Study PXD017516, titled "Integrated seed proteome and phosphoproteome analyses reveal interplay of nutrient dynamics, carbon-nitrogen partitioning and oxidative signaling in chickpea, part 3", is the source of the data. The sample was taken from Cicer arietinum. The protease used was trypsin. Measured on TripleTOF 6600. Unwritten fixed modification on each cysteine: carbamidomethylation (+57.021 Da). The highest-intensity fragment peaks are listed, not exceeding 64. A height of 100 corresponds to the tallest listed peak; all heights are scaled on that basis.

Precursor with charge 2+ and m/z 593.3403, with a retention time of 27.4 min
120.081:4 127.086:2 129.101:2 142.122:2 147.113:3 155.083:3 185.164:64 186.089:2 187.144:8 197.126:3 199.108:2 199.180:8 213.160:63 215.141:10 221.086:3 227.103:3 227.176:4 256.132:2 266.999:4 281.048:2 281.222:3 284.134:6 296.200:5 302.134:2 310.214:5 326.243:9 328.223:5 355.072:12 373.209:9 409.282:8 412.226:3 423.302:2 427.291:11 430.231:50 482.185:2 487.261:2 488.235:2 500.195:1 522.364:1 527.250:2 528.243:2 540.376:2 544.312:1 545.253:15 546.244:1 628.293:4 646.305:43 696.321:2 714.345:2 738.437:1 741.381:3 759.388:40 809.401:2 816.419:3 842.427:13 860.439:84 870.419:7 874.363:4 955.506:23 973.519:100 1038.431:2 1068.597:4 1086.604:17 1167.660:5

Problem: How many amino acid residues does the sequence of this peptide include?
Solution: 11 residues in total.

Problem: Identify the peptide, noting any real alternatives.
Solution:
1) VLLTLTDGPEK (99%)

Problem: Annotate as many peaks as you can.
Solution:
147.113: y(1)
373.209: y(3)
430.231: y(4)
545.253: y(5)
646.305: y(6)
759.388: y(7)
860.439: y(8)
973.519: y(9)
487.261: y(9)²⁺
1086.604: y(10)
213.160: b(2)
326.243: b(3)
427.291: b(4)
540.376: b(5)
129.101: y(1)-H2O
412.226: y(4)-H2O
527.250: y(5)-H2O
628.293: y(6)-H2O
741.381: y(7)-H2O
842.427: y(8)-H2O
955.506: y(9)-H2O
1068.597: y(10)-H2O
409.282: b(4)-H2O
522.364: b(5)-H2O
738.437: b(7)-H2O
185.164: a(2)
127.086: internal GP-CO
155.083: internal GP
187.144: internal LT-CO
199.108: internal PE-CO
199.180: internal LL-CO
215.141: internal LT
227.103: internal PE
227.176: internal LL
310.214: internal LLT-H2O
328.223: internal LLT

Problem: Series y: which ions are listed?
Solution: y1, y3, y4, y5, y6, y7, y8, y9 and y10.